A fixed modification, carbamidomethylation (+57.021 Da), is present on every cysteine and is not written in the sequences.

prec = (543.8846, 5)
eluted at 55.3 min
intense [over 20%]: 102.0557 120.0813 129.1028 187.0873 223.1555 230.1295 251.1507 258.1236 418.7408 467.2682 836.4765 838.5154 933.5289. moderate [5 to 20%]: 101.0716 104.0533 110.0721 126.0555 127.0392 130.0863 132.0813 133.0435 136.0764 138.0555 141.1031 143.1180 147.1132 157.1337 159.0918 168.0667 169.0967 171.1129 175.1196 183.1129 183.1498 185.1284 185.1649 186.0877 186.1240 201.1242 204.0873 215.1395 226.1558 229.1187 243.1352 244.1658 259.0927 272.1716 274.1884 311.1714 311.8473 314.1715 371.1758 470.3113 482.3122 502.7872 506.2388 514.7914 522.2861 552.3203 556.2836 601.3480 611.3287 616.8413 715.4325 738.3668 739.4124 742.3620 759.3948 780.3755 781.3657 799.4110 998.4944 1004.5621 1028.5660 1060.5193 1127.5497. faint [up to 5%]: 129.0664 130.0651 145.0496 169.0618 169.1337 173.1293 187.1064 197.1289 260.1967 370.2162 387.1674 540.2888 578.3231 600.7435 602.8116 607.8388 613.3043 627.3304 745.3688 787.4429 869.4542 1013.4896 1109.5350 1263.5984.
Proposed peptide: AWEAGKPLCIEEVEVAPPKAHEVR, probability 99%
Precursor mass error: +0.6 ppm
From protein: All-trans-retinol dehydrogenase [NAD(+)] ADH4 (ADH4, P08319)
Precursor neutral mass: 2714.387 Da
Stretches of unproven order: A1-W2, A4-C9, I10-V13, H21-E22
Peak annotations:
102.0557: E immonium
110.0721: H immonium
133.0435: C(cam) immonium
159.0918: W immonium
175.1196: y1
230.1295: a2
258.1236: b2
274.1884: y2
311.8473: y8+++
370.2162: y6++
371.1758: internal PLC
387.1674: b3
418.7408: y7++
467.2682: y8++
502.7872: y9++
540.2888: y4
552.3203: y10++
607.8388: y11-H2O++
611.3287: y5
613.3043: internal PLCIE
616.8413: y11++
742.3620: b13++
836.4765: y7
933.5289: y8
1004.5621: y9
1013.4896: b9

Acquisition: Sample species: Homo sapiens. Conditions of this sample: material: liver tissue; method: LC-MS/MS, Q Exactive HF. Fragmentation used: HCD.